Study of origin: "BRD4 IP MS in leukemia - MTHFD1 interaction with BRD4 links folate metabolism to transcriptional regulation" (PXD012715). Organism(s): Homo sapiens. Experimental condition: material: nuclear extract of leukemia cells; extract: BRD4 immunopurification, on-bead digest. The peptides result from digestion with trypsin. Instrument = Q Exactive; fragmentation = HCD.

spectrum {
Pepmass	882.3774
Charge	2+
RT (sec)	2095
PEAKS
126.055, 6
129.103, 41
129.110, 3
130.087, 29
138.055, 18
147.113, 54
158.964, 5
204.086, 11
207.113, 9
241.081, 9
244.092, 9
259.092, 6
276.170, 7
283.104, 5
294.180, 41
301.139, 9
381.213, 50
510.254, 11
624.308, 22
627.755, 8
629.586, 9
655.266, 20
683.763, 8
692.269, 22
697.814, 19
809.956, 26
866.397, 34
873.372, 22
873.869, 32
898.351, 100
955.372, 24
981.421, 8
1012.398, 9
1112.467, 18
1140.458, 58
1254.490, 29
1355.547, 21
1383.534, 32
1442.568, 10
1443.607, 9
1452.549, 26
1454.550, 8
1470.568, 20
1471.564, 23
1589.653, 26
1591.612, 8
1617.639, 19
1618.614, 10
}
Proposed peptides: {"[Gln->pyro-Glu]-QEEERQDGGQNESFK": "99%"}
Molecular formula: C71H106N22O31
Theoretical neutral mass: 1762.7394 Da
Mass error: +0.5 ppm
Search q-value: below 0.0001
Precursor neutral mass: 1762.740 Da
Residues the ladder does not order: Q1-E2, E4-R5
Fragment assignments:
- y1-H2O, 129.103
- y1-NH3, 130.087
- y1, 147.113
- b2, 241.081
- QD internal, 244.092
- EE internal, 259.092
- y2-H2O, 276.170
- y2, 294.180
- y3, 381.213
- y4, 510.254
- b11++, 627.755
- b5, 655.266
- b12-NH3++, 683.763
- b12++, 692.269
- y12++, 697.814
- y8, 866.397
- p-H2O++, 873.372
- p-NH3++, 873.869
- b7, 898.351
- b8, 955.372
- y9, 981.421
- b9, 1012.398
- b10, 1140.458
- b11, 1254.490
- a12, 1355.547
- b12, 1383.534
- a13, 1442.568
- b13-H2O, 1452.549
- b13, 1470.568
- b13 iso1, 1471.564
- b14, 1617.639